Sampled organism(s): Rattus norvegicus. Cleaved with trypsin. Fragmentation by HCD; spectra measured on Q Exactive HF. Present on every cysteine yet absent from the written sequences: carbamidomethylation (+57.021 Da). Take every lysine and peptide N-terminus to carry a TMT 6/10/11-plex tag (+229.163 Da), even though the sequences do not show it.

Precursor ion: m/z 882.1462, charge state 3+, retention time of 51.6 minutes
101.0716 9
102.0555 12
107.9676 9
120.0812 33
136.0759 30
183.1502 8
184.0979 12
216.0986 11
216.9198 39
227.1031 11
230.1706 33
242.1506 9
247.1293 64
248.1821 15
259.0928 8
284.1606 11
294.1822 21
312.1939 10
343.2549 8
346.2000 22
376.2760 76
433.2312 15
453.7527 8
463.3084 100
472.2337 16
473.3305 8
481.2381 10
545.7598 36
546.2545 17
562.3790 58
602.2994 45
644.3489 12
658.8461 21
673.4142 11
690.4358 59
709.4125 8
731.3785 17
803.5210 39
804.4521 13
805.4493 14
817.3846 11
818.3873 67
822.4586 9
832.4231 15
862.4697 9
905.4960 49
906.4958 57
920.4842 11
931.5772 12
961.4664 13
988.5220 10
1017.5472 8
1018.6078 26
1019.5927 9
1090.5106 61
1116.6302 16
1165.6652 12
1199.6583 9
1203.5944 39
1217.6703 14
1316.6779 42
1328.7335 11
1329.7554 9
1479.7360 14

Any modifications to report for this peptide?
Nope.

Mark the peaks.
376.28  y1+
463.31  y2+
562.38  y3+
690.44  y4+
803.52  y5+
931.58  y6+
1018.61  y7+
1328.73  y9+
644.35  b4+
731.38  b5+
832.42  b6+
961.47  b7+
1090.51  b8+
1203.59  b9+
1316.68  b10+
1479.74  b11+
673.41  y4-NH3+
216.10  int SQ
242.15  int QL
259.09  int EE
101.07  Q immonium
102.06  E immonium
120.08  F immonium
136.08  Y immonium
230.17  tag ion

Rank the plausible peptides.
GDELSTEELLYFSQLQVSK, probability 0.99

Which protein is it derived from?
TBC1 domain family member 8B (Tbc1d8b, A0A0G2K9M5), residues 925 to 943 (other genes whose proteins hold it: 2).

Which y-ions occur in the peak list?
y1, y2, y3, y4, y5, y6, y7 and y9.